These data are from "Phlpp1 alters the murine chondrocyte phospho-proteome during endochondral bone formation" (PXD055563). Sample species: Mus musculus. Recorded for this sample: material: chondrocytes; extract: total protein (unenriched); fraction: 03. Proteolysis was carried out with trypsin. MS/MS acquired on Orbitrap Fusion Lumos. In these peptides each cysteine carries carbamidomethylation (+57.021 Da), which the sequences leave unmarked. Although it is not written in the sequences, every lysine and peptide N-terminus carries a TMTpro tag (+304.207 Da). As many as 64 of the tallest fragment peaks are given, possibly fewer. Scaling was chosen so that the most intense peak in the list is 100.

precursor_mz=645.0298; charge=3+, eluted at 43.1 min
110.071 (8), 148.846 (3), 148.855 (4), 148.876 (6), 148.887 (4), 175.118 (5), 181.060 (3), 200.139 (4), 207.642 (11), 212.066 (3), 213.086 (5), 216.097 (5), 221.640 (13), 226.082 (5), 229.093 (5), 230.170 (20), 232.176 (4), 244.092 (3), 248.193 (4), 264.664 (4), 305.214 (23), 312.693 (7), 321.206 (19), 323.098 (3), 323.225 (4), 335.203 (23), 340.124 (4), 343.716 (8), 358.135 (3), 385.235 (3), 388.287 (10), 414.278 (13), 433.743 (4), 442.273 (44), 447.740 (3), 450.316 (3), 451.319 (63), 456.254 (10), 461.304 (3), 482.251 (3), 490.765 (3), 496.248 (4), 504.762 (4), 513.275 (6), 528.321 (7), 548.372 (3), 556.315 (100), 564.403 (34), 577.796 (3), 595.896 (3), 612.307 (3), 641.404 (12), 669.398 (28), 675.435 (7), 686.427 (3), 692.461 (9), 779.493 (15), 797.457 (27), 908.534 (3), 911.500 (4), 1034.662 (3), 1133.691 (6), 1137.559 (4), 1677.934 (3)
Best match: HNLQNNESQLK, 0.99
Formula: C70[13C]14H139N21[15N]4O26; Calculated mass: 1932.0674 Da; Intensity explained: 74%; Bond coverage: 10 of 10; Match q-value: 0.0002; Protein match: Structural maintenance of chromosomes protein 2 (Smc2, Q8CG48); Residues: 899-909; Protein's organism: Mus musculus; Precursor neutral mass: 1932.068 Da; Order taken from the database: none
Fragment annotation: 451.319 [y1]; 564.403 [y2]; 692.461 [y3]; 779.493 [y4]; 908.534 [y5]; 442.273 [b1]; 221.640 [b1++]; 556.315 [b2]; 669.398 [b3]; 335.203 [b3++]; 797.457 [b4]; 911.500 [b5]; 456.254 [b5++]; 513.275 [b6++]; 577.796 [b7++]; 675.435 [y3-NH3]; 447.740 [b5-NH3++]; 504.762 [b6-NH3++]; 1137.559 [b7-NH3]; 612.307 [b8-H2O++]; 414.278 [a1]; 528.321 [a2]; 641.404 [a3]; 216.097 [internal SQ]; 226.082 [internal NE-H2O]; 229.093 [internal NN]; 244.092 [internal NE]; 340.124 [internal NNE-H2O]; 358.135 [internal NNE]; 110.071 [imm(H)]; 305.214 [tag ion]